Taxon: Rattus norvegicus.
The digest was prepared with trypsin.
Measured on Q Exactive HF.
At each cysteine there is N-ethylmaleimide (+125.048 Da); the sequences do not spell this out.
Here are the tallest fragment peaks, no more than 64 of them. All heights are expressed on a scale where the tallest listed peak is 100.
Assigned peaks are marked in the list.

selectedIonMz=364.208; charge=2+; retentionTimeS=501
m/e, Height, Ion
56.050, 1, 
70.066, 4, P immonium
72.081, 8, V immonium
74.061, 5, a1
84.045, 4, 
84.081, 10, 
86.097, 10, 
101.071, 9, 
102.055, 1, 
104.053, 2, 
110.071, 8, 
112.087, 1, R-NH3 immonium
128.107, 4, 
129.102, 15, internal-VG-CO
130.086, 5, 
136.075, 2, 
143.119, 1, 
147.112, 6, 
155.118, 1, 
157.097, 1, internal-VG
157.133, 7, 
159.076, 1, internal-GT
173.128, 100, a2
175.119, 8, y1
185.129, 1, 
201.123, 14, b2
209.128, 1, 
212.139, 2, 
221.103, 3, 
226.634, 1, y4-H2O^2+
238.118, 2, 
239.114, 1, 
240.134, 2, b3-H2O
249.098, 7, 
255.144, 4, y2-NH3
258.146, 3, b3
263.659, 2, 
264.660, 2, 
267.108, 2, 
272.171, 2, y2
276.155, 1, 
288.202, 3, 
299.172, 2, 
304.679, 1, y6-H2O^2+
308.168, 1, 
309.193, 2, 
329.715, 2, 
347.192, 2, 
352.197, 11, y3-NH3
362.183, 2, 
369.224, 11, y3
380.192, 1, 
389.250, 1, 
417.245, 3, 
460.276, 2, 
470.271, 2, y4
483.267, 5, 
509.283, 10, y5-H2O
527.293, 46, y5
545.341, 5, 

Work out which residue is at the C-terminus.
Arginine (R).

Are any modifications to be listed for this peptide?
No, none to report.

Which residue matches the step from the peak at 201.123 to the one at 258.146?
Subtraction gives 57.023, which matches the residue mass of glycine (G) (57.021).

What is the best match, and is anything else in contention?
TVGTPPR, firm

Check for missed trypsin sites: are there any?
Zero missed sites.

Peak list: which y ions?
y1, y2, y3, y4 and y5.

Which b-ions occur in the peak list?
b2 and b3.